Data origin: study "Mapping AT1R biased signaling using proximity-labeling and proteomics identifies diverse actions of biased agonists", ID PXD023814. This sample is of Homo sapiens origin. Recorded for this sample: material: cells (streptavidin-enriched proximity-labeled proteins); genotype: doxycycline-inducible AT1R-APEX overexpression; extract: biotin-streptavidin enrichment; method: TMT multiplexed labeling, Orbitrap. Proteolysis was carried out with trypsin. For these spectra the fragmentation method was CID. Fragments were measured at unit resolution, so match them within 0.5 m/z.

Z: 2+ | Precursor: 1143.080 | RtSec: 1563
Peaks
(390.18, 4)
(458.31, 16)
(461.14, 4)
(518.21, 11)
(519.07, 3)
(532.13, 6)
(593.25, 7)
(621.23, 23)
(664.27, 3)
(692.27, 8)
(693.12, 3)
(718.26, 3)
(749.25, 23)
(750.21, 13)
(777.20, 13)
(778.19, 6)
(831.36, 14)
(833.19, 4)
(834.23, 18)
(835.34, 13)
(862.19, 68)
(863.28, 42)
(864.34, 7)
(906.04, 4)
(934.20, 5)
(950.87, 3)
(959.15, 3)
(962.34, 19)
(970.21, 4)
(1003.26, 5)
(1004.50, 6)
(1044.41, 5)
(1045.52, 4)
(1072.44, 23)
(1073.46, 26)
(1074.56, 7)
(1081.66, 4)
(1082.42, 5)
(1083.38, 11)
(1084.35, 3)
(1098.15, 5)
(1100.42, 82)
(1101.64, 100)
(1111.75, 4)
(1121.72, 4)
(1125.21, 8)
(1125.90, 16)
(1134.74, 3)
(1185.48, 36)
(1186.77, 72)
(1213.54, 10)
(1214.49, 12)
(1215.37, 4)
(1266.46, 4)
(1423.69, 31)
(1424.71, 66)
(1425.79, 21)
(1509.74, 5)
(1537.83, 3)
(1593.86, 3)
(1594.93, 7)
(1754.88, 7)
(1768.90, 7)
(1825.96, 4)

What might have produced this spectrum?
(tmt)-C(cam)AAC(cam)GLPILPPEGSDETIR - 99%

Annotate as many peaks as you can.
1100.42: y10; 862.19: b6; 863.28: b6 isotope; 1185.48: b9; 1423.69: y13; 1072.44: b8; 749.25: b5; 834.23: a6; 750.21: b5 isotope; 777.20: y7; 518.21: y4; 1083.38: y10-NH3; 1213.54: y11; 692.27: b4; 532.13: b3; 778.19: y7 isotope; 1003.26: y9; 1082.42: y10-H2O; 1044.41: a8; 461.14: b2; 390.18: b1; 519.07: y4 isotope; 664.27: a4; 1084.35: y10-NH3 isotope; 693.12: b4 isotope; 1593.86: y15